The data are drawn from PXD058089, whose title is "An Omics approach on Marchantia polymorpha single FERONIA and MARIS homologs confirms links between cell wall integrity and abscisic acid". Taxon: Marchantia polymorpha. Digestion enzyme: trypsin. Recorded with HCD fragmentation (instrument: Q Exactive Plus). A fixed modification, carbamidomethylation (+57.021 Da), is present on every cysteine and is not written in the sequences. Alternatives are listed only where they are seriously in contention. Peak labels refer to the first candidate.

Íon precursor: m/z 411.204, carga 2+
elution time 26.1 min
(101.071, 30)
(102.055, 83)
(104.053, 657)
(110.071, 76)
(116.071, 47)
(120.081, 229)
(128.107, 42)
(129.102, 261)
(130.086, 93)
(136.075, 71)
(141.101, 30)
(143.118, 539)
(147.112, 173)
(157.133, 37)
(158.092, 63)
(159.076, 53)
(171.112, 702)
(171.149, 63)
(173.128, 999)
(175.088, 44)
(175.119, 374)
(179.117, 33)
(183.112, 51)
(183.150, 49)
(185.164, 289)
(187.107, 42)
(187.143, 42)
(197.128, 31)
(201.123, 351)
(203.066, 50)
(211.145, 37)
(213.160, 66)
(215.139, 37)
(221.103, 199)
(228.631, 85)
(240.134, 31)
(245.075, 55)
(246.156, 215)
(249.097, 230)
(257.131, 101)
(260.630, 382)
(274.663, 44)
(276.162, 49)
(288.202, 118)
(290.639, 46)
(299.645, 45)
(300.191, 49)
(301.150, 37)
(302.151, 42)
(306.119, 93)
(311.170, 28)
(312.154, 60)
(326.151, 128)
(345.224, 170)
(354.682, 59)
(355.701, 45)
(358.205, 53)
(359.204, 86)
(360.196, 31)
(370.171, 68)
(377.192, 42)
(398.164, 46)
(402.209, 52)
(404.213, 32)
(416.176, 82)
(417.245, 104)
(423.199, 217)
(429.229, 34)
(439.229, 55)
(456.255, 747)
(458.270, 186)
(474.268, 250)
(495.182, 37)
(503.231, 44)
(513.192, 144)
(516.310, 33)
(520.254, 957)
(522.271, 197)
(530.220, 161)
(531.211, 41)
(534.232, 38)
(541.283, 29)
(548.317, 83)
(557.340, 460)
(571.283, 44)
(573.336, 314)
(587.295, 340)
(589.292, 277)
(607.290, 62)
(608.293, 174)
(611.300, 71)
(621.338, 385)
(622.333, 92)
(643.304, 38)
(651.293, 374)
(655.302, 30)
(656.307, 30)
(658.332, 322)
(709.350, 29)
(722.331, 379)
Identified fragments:
175.119  y1
423.199  y3
520.254  y4
260.630  y4++
651.293  y5
326.151  y5++
722.331  y6
171.112  b2
302.151  b3
158.092  y1-NH3
359.204  y3-CH4SO
456.255  y4-CH4SO
503.231  y4-NH3
228.631  y4-CH4SO++
587.295  y5-CH4SO
658.332  y6-CH4SO
143.118  a2
104.053  imm M
ID: VAMPM[Oxidation]TR
Probability correct: 99%
Mods: oxidation on M5 | Elemental formula: C33H60N10O10S2 | Calculated mass: 820.3935 Da | Explained intensity: 42% | Bonds covered: 5 of 6 | Source protein: ATP-dependent Clp protease proteolytic subunit (AXG93_855s1080, A0A176VWM5) | Location: 204-210 | Neutral mass: 820.393 Da | Stretches of unproven order: M5-T6